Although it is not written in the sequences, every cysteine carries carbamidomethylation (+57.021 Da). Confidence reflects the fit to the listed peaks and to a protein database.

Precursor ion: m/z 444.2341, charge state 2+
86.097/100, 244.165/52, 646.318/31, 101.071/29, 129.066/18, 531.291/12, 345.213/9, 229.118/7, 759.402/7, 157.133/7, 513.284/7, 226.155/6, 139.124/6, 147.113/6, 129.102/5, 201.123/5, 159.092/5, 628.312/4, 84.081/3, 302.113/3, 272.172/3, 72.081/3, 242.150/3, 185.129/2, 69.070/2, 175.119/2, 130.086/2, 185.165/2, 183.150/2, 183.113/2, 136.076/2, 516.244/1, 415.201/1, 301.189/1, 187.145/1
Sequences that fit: {"GAIDWTPK": 0.99}
Molecular formula: C41H62N10O12; Calculated mass: 886.4549 Da; Mass error: -1.4 ppm; Source protein: Ketol-acid reductoisomerase, mitochondrial (SMACR_03111, A0A8S8ZUD5); Protein positions: 328-335; Organism: Sordaria macrospora; Precursor neutral mass: 886.454 Da; Residues the ladder does not order: G1-A2
Labelled peaks: 84.081 (imm K-NH3), 86.097 (imm L/I), 101.071 (a2+), 129.066 (b2+), 129.102 (y1-H2O+), 130.086 (y1-NH3+), 147.113 (y1+), 157.133 (int AI-CO), 159.092 (imm W), 185.129 (int AI), 201.123 (int ID-CO), 226.155 (y2-H2O+), 229.118 (int ID), 242.150 (b3+), 244.165 (y2+), 302.113 (int DW), 345.213 (y3+), 513.284 (y4-H2O+), 516.244 (int IDWT), 531.291 (y4+), 628.312 (y5-H2O+), 646.318 (y5+), 759.402 (y6+)

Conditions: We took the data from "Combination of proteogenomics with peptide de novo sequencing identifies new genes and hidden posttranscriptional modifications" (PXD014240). Taxon: Sordaria macrospora. Sample details: strain: R19027 (wild type); genotype: wild type; genome: PRJNA391581; material: mycelium; time: 7 days; medium: BMM liquid medium; method: trypsin digestion, pH 8. Peptides were generated by digestion with trypsin.